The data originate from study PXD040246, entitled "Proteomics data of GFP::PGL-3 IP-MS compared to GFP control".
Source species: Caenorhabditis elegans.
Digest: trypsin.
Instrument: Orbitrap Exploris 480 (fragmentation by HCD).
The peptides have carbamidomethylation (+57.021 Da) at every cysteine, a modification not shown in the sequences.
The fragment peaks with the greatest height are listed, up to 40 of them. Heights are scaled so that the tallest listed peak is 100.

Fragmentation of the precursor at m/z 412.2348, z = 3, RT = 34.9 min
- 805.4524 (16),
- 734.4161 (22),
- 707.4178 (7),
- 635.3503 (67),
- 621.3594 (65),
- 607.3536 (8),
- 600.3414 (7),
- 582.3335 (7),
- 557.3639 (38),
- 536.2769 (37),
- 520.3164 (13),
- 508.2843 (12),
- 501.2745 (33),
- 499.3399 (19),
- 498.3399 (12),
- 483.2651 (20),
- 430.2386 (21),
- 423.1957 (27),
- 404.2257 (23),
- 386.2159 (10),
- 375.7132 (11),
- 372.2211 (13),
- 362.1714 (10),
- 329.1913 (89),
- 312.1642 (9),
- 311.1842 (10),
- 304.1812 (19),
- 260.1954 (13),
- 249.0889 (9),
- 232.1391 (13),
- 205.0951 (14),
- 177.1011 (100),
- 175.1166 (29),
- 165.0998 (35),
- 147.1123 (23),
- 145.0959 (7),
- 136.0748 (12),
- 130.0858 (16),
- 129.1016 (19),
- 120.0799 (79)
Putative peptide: DGIHIVVATPGR - near certain
Mods: none | Elemental formula: C54H91N17O16 | Theoretical neutral mass: 1233.6830 Da | Mass error: -0.3 ppm | Intensity explained: 46% | Backbone bonds with an ion: 8 of 11 | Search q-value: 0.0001 | Source protein: RNA helicase (sacy-1, Q9N5K1) | Location: 321-332 | Organism: Caenorhabditis elegans | Measured neutral mass: 1233.683 Da | Stretches of unproven order: D1-H4
Interpreted peaks:
165.0998: y3^2+
175.1166: y1
232.1391: y2
312.1642: y3-17
329.1913: y3
423.1957: b4
430.2386: y4
483.2651: y5-18
501.2745: y5
508.2843: a5
536.2769: b5
582.3335: y6-18
600.3414: y6
607.3536: a6
635.3503: b6
734.4161: b7
805.4524: b8